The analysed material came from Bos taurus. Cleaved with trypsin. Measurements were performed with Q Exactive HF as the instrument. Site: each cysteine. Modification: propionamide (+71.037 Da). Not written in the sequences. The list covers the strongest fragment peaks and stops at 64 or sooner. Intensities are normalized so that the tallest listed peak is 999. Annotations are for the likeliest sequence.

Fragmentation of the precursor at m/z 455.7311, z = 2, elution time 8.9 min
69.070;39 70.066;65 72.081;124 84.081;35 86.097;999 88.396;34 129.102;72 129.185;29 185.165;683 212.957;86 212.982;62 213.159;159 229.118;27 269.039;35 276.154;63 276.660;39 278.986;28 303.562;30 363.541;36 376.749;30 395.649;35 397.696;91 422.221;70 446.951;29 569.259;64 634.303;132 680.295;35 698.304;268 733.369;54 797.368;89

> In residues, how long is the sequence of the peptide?
8 residues long.

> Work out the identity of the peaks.
422.221 → y4
569.259 → y5 +M(+15.99)
698.304 → y6 +E
797.368 → y7 +V
213.159 → b2 +IV
129.102 → y1-H2O
634.303 → y6-CH4SO
680.295 → y6-H2O
733.369 → y7-CH4SO
185.165 → a2
229.118 → int VE
72.081 → imm V
84.081 → imm K-NH3
86.097 → imm L/I

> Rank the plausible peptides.
IVEM(+15.99)STSK (99%)

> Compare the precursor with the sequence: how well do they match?
Calc. m/z 455.7311, error -0.1 ppm.

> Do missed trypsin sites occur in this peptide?
Missed cleavages: none.

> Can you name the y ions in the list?
y4, y5, y6 and y7.

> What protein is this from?
Eukaryotic translation initiation factor 5A-1 (EIF5A, Q6EWQ7), residues 40 to 47; it is shared, with other genes numbering 1.